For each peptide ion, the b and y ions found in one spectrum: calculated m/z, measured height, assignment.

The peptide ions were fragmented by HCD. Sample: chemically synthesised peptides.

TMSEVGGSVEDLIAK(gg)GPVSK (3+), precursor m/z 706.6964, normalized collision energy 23
147.113 / 3.0 (y1), 233.095 / 21.0 (b2), 234.145 / 3.0 (y2),
320.127 / 3.0 (b3), 400.735 / 1.0 (y7 2+), 430.266 / 2.0 (y4),
449.170 / 6.0 (b4), 457.277 / 1.0 (y8 2+), 487.287 / 13.0 (y5),
513.819 / 1.0 (y9 2+), 548.238 / 7.0 (b5), 571.332 / 1.0 (y10 2+),
605.260 / 1.0 (b6), 635.854 / 2.0 (y11 2+), 685.388 / 2.0 (y12 2+),
728.904 / 3.0 (y13 2+), 729.425 / 6.0 (y6), 757.415 / 8.0 (y14 2+),
785.925 / 46.0 (y15 2+), 800.462 / 15.0 (y7), 835.460 / 26.0 (y16 2+),
899.981 / 12.0 (y17 2+), 913.547 / 5.0 (y8), 943.497 / 100.0 (y18 2+),
1009.017 / 2.0 (y19 2+), 1092.451 / 2.0 (b11), 1205.535 / 3.0 (b12),
1270.700 / 2.0 (y11)

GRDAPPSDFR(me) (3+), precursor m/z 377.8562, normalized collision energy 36
165.082 / 2.0 (b3 2+), 189.135 / 21.0 (y1), 214.130 / 7.0 (b2),
249.127 / 15.0 (b5 2+), 329.157 / 85.0 (b3), 336.203 / 100.0 (y2),
400.194 / 97.0 (b4), 451.230 / 6.0 (y3), 497.247 / 7.0 (b5),
538.262 / 12.0 (y4), 635.315 / 17.0 (y5)

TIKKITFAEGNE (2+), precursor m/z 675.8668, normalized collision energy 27
148.060 / 29.0 (y1), 215.139 / 56.5 (b2), 262.103 / 55.1 (y2),
319.125 / 37.7 (y3), 343.234 / 8.7 (b3), 448.167 / 34.8 (y4),
452.287 / 4.3 (b8 2+), 471.329 / 26.1 (b4), 516.808 / 31.9 (b9 2+),
519.205 / 40.6 (y5), 545.319 / 24.6 (b10 2+), 568.801 / 81.2 (y10 2+),
584.413 / 59.4 (b5), 602.340 / 100.0 (b11 2+), 625.343 / 11.6 (y11 2+),
666.273 / 29.0 (y6), 685.461 / 46.4 (b6), 767.321 / 27.5 (y7),
832.529 / 47.8 (b7), 880.405 / 7.2 (y8), 903.566 / 68.1 (b8),
1008.500 / 46.4 (y9), 1032.609 / 76.8 (b9), 1089.630 / 42.0 (b10),
1136.595 / 84.1 (y10), 1203.673 / 11.6 (b11)

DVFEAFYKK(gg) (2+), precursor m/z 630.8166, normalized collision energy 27
215.103 / 52.0 (b2), 261.156 / 29.0 (y1), 362.171 / 23.0 (b3),
389.251 / 24.0 (y2), 491.214 / 15.0 (b4), 523.769 / 49.0 (y7 2+),
552.314 / 38.0 (y3), 699.382 / 56.0 (y4), 770.420 / 100.0 (y5),
899.462 / 63.0 (y6), 1046.531 / 91.0 (y7)

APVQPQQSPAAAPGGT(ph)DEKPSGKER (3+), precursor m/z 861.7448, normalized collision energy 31
169.097 / 30.0 (b2), 175.119 / 22.0 (y1), 268.166 / 34.0 (b3),
396.224 / 100.0 (b4), 401.233 / 10.0 (y7 2+), 465.754 / 11.0 (y8 2+),
673.363 / 87.0 (y6), 719.322 / 60.0 (y13 2+), 749.394 / 20.0 (b7),
836.426 / 31.0 (b8), 874.404 / 20.0 (y17 2+), 917.920 / 12.0 (y18 2+),
930.500 / 22.0 (y8), 933.479 / 14.0 (b9), 1004.516 / 21.0 (b10),
1045.527 / 90.0 (y9), 1094.505 / 44.0 (y21 2+), 1146.590 / 36.0 (b12)

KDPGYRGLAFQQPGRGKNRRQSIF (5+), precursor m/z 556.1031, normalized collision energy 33
166.086 / 25.0 (y1), 244.129 / 37.5 (b2), 553.293 / 100.0 (b10 2+),
687.380 / 12.5 (y18 3+)

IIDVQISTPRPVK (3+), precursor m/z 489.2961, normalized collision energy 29
147.113 / 7.0 (y1), 227.175 / 26.0 (b2), 298.698 / 1.0 (y5 2+),
342.202 / 12.0 (b3), 343.234 / 3.0 (y3), 349.221 / 2.0 (y6 2+),
392.737 / 3.0 (y7 2+), 441.271 / 2.0 (b4), 449.279 / 5.0 (y8 2+),
513.309 / 23.0 (y9 2+), 562.843 / 19.0 (y10 2+), 569.329 / 4.0 (b5),
596.388 / 18.0 (y5), 620.356 / 100.0 (y11 2+), 676.898 / 34.0 (y12 2+),
697.436 / 9.0 (y6), 784.468 / 36.0 (y7), 897.552 / 17.0 (y8),
1025.610 / 5.0 (y9)

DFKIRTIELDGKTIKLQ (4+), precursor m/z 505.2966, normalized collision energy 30
147.076 / 42.8 (y1), 260.160 / 16.1 (y2), 263.103 / 8.9 (b2),
301.697 / 12.5 (y5 2+), 330.695 / 5.4 (b5 2+), 365.745 / 7.1 (y6 2+),
381.219 / 3.6 (b6 2+), 388.255 / 35.7 (y3), 391.198 / 1.8 (b3),
394.255 / 100.0 (y7 2+), 437.761 / 3.6 (b7 2+), 451.769 / 1.8 (y8 2+),
501.340 / 19.6 (y4), 502.282 / 14.3 (b8 2+), 504.282 / 5.4 (b4),
505.635 / 8.9 (y13 3+), 506.616 / 8.9 (b13 3+), 508.311 / 7.1 (y9 2+),
543.330 / 46.4 (y14 3+), 558.824 / 33.9 (b9 2+), 572.832 / 5.4 (y10 2+),
586.028 / 92.9 (y15 3+), 602.387 / 69.6 (y5), 616.338 / 71.4 (b10 2+),
624.703 / 10.7 (b16 3+), 629.374 / 3.6 (y11 2+), 635.051 / 7.1 (y16 3+),
644.848 / 8.9 (b11 2+), 660.383 / 1.8 (b5), 708.896 / 10.7 (b12 2+),
787.504 / 1.8 (y7), 874.515 / 3.6 (b7), 1003.557 / 5.4 (b8),
1116.641 / 1.8 (b9)

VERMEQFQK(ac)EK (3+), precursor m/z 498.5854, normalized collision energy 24
147.113 / 10.0 (y1), 229.118 / 14.0 (b2), 258.634 / 1.0 (b4 2+),
276.155 / 8.0 (y2), 287.663 / 7.0 (y4 2+), 323.155 / 13.0 (b5 2+),
361.198 / 23.0 (y5 2+), 385.219 / 6.0 (b3), 387.184 / 46.0 (b6 2+),
425.227 / 4.0 (y6 2+), 446.261 / 53.0 (y3), 460.718 / 12.0 (b7 2+),
516.260 / 9.0 (b4), 524.748 / 7.0 (b8 2+), 574.320 / 63.0 (y4),
609.800 / 5.0 (b9 2+), 633.319 / 54.0 (y9 2+), 645.302 / 37.0 (b5),
697.840 / 100.0 (y10 2+), 721.388 / 80.0 (y5), 773.361 / 64.0 (b6),
849.446 / 11.0 (y6), 920.429 / 12.0 (b7), 978.489 / 1.0 (y7),
1048.488 / 3.0 (b8)

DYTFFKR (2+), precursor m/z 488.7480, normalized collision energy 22
175.119 / 12.0 (y1), 279.098 / 40.0 (b2), 299.179 / 4.0 (y4 2+),
303.214 / 7.0 (y2), 349.703 / 68.0 (y5 2+), 380.145 / 21.0 (b3),
431.235 / 77.0 (y6 2+), 450.282 / 28.0 (y3), 527.214 / 2.0 (b4),
597.351 / 58.0 (y4), 674.282 / 1.0 (b5), 698.398 / 100.0 (y5)

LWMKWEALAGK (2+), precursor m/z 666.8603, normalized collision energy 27
147.113 / 13.0 (y1), 204.134 / 32.0 (y2), 275.171 / 25.0 (y3),
300.171 / 100.0 (b2), 373.196 / 4.0 (b5 2+), 388.255 / 8.0 (y4),
431.211 / 11.0 (b3), 451.758 / 7.0 (y8 2+), 459.293 / 17.0 (y5),
473.236 / 2.0 (b7 2+), 517.279 / 35.0 (y9 2+), 559.306 / 4.0 (b4),
588.335 / 17.0 (y6), 593.807 / 1.0 (b10 2+), 610.318 / 60.0 (y10 2+),
745.385 / 7.0 (b5), 774.414 / 67.0 (y7), 874.428 / 5.0 (b6),
902.509 / 51.0 (y8), 945.465 / 9.0 (b7), 1033.550 / 90.0 (y9),
1058.549 / 8.0 (b8), 1129.586 / 10.0 (b9), 1186.608 / 4.0 (b10)

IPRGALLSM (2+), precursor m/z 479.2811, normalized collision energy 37
150.058 / 84.0 (y1), 211.144 / 2.0 (b2), 237.090 / 62.0 (y2),
367.245 / 6.0 (b3), 424.267 / 1.0 (b4), 495.304 / 29.0 (b5),
608.388 / 100.0 (b6), 721.472 / 48.0 (b7), 808.504 / 14.0 (b8),
844.471 / 17.0 (y8)